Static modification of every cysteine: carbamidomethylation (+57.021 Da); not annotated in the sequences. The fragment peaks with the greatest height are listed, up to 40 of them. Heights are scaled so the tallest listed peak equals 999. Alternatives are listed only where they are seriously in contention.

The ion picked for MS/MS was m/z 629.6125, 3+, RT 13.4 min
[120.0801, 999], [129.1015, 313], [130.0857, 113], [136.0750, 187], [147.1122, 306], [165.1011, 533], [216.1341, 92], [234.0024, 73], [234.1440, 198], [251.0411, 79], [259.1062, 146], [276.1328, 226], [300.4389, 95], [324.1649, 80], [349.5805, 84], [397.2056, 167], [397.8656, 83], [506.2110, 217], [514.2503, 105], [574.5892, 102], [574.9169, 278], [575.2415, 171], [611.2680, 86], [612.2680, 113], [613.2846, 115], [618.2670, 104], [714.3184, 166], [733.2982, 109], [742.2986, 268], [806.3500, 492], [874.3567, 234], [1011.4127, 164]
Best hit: FQKEDEVHCTSEYSK, 0.99
Formula: C80H119N21O30S; Mass error: +0.2 ppm; Bonds covered: 9 of 14; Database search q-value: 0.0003; Source protein: Laminin subunit alpha lam-3 (lam-3, G5ECE3); Protein positions: 201-215; Species: Caenorhabditis elegans
Assignments:
  120.0801 imm(F)
  806.3500 y13²⁺
  129.1015 y1-H2O
  147.1122 y1
  742.2986 y12²⁺
  874.3567 y7
  276.1328 b2
  506.2110 y8²⁺
  234.1440 y2
  136.0750 imm(Y)
  397.2056 y3
  714.3184 y6
  1011.4127 y8
  259.1062 b2-NH3
  613.2846 y5
  130.0857 y1-NH3
  733.2982 y12-H2O²⁺
  216.1341 y2-H2O
  611.2680 y10-H2O²⁺

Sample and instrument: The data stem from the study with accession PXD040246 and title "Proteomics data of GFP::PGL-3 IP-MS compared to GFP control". The sample was taken from Caenorhabditis elegans. Sample details: material: embryos; treatment: heat stress (26 °C); extract: GFP-Trap immunoprecipitation. The enzyme used for digestion was trypsin. Recorded with HCD fragmentation (instrument: Orbitrap Exploris 480).